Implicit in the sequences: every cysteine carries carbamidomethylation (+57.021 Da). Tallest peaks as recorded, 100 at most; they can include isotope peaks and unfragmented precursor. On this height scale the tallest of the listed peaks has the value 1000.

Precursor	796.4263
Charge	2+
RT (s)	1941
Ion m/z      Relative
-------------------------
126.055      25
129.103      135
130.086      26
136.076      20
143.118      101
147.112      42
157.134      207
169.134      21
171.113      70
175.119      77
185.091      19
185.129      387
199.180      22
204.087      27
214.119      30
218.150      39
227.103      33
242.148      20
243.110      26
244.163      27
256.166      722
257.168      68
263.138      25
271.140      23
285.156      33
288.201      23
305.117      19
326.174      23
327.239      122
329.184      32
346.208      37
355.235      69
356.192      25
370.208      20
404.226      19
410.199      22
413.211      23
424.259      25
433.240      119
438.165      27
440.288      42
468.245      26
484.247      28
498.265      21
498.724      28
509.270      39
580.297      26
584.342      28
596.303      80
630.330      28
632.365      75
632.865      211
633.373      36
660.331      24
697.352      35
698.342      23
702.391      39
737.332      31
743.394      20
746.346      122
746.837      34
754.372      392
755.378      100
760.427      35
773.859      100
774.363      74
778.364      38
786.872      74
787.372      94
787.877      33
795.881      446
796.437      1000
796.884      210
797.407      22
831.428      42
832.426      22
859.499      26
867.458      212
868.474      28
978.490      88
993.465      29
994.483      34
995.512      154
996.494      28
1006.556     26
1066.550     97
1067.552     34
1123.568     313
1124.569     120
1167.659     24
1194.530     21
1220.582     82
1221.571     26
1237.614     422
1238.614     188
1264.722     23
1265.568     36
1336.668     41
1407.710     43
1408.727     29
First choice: AIAVNGAQLGTYSQAK
Confidence in the match: 0.99
Close rivals: none
Modifications: none
Chemical formula: C69H114N20O23
Error: +0.9 ppm
Measured neutral mass: 1590.838 Da
Residues the ladder does not order: A1-I2
Matched peaks:
129.10 y1-H2O
130.09 y1-NH3
136.08 imm(Y)
143.12 internal-AV-CO
147.11 y1
157.13 a2
171.11 internal-AV
185.13 b2
214.12 internal-VN
218.15 y2
242.15 internal-QL
243.11 internal-NGA
256.17 b3
257.17 b3 iso1
271.14 internal-VNG
285.16 internal-AVN
327.24 a4
329.18 y3-NH3
346.21 y3
355.24 b4
370.21 internal-GAQL
433.24 y4
498.27 y9++
509.27 b6-NH3
596.30 y5
660.33 y13-NH3++
697.35 y6
754.37 y7
755.38 y7 iso1
867.46 y8
978.49 y9-NH3
995.51 y9
1066.55 y10
1067.55 y10 iso1
1123.57 y11
1124.57 y11 iso1
1220.58 y12-NH3
1237.61 y12
1238.61 y12 iso1
1336.67 y13
1407.71 y14

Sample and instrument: Organism: Psylliodes chrysocephalus. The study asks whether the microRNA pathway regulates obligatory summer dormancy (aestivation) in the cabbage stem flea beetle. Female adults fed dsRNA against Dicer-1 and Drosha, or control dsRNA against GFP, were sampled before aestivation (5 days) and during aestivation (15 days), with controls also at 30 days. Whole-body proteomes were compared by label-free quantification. Recorded for this sample: material: whole body, adult females (pool of 4). Cleaved with trypsin. These are HCD spectra acquired on Q Exactive.